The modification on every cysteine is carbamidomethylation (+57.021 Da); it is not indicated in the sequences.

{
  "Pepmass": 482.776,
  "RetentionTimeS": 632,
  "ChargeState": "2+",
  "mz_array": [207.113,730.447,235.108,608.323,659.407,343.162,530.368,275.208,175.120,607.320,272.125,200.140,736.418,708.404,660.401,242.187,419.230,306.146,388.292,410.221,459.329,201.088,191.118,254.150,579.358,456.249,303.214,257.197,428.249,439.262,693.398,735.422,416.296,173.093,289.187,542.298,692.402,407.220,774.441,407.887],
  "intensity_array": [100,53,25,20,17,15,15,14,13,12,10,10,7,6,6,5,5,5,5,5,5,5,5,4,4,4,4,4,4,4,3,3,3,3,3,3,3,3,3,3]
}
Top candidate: SFAEAAIKK (99%)
Modifications: none | Chemical formula: C44H73N11O13 | Calculated monoisotopic mass: 963.5389 Da | Intensity explained: 68% | Bonds covered: 7 of 8 | Residues whose order the peaks leave open: none
Labelled peaks: y2 275.21, y3 388.29, y4 459.33, y5 530.37, y6 659.41, y7 730.45, y8++ 439.26, b2 235.11, b3 306.15, y2-H2O 257.20, a2 207.11, int AE-CO 173.09, int AE 201.09, int IK 242.19, int AEA 272.13, int AEAA 343.16

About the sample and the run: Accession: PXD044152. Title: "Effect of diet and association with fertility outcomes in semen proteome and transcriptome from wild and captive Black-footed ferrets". Sampled organism(s): Mustela nigripes. Sample details: material: semen (pooled by diet group); method: C18 nanoLC 60 min, Orbitrap Exploris 480, data-dependent acquisition. Protein digestion was performed with trypsin.